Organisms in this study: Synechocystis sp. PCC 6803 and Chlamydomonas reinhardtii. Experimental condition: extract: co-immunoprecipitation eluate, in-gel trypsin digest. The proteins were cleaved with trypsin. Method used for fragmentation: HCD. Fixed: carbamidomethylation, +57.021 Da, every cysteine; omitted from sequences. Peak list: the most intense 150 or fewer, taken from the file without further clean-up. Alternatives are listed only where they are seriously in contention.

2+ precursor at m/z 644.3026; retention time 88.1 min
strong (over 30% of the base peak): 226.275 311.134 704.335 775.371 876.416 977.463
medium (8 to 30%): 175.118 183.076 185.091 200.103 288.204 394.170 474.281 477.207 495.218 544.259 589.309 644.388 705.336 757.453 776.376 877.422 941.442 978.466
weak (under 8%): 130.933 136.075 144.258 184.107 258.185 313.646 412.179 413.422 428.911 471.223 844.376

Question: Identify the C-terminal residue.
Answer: Arginine, R.

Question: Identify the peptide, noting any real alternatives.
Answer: (-17.03)-QAQTTADDWLR [99%]

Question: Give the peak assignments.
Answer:
775.37 y6
704.34 y5
311.13 b3
876.42 y7
977.46 y8
175.12 y1
589.31 y4
776.38 y6 isotope
495.22 b5-18
474.28 y3
877.42 y7 isotope
978.47 y8 isotope
394.17 b4-18
183.08 b2
705.34 y5 isotope
200.10 internal AQ
544.26 y9-18^2+
288.20 y2
412.18 b4

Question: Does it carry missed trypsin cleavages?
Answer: None.

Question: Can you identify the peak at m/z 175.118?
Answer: The ion y1 gives the peak at m/z 175.118; it corresponds to the last residue (R), charge 1+.